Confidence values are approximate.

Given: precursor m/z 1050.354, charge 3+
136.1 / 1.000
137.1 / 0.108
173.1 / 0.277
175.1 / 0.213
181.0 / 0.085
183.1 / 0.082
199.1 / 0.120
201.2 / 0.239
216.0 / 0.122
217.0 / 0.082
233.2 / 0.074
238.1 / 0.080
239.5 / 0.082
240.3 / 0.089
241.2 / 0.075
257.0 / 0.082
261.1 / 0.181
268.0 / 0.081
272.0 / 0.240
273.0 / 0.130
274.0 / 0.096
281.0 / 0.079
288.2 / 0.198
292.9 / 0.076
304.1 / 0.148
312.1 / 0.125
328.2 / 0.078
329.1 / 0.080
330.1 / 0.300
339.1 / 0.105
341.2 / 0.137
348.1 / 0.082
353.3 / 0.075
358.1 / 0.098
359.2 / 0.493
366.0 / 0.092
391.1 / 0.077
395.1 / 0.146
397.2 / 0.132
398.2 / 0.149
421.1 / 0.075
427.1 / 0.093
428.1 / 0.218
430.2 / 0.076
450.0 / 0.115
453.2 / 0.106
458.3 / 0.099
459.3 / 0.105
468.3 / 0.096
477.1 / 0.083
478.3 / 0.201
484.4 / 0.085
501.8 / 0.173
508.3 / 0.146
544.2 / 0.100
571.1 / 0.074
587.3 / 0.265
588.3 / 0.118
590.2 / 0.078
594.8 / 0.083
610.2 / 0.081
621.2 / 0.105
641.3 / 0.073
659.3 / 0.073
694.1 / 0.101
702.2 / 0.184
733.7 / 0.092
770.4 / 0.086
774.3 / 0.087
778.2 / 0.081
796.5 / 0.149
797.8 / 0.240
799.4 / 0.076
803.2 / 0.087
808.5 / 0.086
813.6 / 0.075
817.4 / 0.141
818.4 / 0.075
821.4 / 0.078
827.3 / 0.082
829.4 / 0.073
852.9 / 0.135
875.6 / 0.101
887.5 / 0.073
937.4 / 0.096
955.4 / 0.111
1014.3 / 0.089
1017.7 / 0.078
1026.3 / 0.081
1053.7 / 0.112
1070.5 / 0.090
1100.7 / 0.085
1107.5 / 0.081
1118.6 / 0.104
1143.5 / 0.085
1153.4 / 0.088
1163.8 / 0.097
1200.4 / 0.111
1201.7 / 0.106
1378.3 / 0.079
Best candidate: SIS[+79.9663]QS[+79.9663]STDSYS[+79.9663]SAASYT[+79.9663]DSSDDEVSPR (prob. 0.10); SIS[+79.9663]QSS[+79.9663]TDSYS[+79.9663]SAASYT[+79.9663]DSSDDEVSPR (prob. 0.10); SIS[+79.9663]QSSTDSYS[+79.9663]SAAS[+79.9663]YT[+79.9663]DSSDDEVSPR (prob. 0.05); SIS[+79.9663]QSSTDS[+79.9663]YS[+79.9663]SAASYT[+79.9663]DSSDDEVSPR (prob. 0.05)
The peaks do not settle the modification site.
Precursor neutral mass: 3148.040 Da
Annotated peaks (top candidate):
- 136.1: imm Y
- 173.1: a2
- 175.1: y1
- 183.1: b2-H2O
- 201.2: b2
- 272.0: y2
- 341.2: y3-H2O
- 359.2: y3
- 398.2: b4-H3PO4
- 458.3: y4
- 587.3: y5
- 588.3: y5 isotope
- 702.2: y6
- 799.4: y7-H2O
- 817.4: y7
- 818.4: y7 isotope
- 887.5: y8-NH3
- 955.4: b9-H3PO4
- 1017.7: prec-H3PO4³⁺
- 1200.4: y21²⁺

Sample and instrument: The sample was obtained from Mus musculus. Measurements were performed with Orbitrap Fusion Lumos as the instrument. Expect fragment mass errors of up to 0.5 m/z.